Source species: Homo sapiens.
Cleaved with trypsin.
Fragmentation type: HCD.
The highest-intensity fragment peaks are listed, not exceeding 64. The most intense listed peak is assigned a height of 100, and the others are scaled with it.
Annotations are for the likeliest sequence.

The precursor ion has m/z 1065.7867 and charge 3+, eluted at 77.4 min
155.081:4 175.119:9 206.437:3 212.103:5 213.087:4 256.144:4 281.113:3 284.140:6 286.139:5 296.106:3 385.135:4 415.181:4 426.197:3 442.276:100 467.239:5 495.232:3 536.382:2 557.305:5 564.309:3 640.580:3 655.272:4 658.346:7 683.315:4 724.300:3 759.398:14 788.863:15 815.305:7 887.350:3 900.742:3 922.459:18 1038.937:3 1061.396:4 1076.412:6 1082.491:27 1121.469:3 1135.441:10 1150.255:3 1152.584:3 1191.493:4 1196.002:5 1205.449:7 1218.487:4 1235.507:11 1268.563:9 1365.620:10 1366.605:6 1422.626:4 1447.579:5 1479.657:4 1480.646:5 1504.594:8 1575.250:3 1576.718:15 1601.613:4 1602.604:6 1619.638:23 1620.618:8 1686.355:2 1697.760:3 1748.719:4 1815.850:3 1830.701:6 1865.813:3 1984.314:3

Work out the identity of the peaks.
155.081 [internal PG]; 175.119 [y1]; 212.103 [internal NP]; 213.087 [internal PD]; 256.144 [internal PW-CO]; 284.140 [internal PW]; 286.139 [b3]; 385.135 [internal PDGD]; 415.181 [b4]; 442.276 [y4]; 495.232 [internal PGGPW]; 557.305 [y5]; 658.346 [y6]; 683.315 [y11++]; 724.300 [b12++]; 759.398 [y7]; 788.863 [y14++]; 887.350 [b16++]; 922.459 [y8]; 1082.491 [y9]; 1121.469 [b9]; 1196.002 [y21++]; 1218.487 [b10-NH3]; 1235.507 [b10]; 1268.563 [y10]; 1365.620 [y11]; 1422.626 [y12]; 1447.579 [b12]; 1479.657 [y13]; 1504.594 [b13]; 1576.718 [y14]; 1601.613 [b14-H2O]; 1602.604 [b14-NH3]; 1619.638 [b14]

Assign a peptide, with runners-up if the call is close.
N[Deamidated]GLEENFC[Carbamidomethyl]RNPDGDPGGPWC[Carbamidomethyl]YTTDPAVR (confident, 99%)

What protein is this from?
Hepatocyte growth factor-like protein (MST1, P26927), residues 150 to 177.

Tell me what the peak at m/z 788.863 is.
The peak at m/z 788.863 is y14++: the last 14 residues (PGGPWCYTTDPAVR), charge 2+.

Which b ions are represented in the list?
b3, b4, b9, b10, b12, b13, b14 and b16.

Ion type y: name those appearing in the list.
y1, y4, y5, y6, y7, y8, y9, y10, y11, y12, y13, y14 and y21.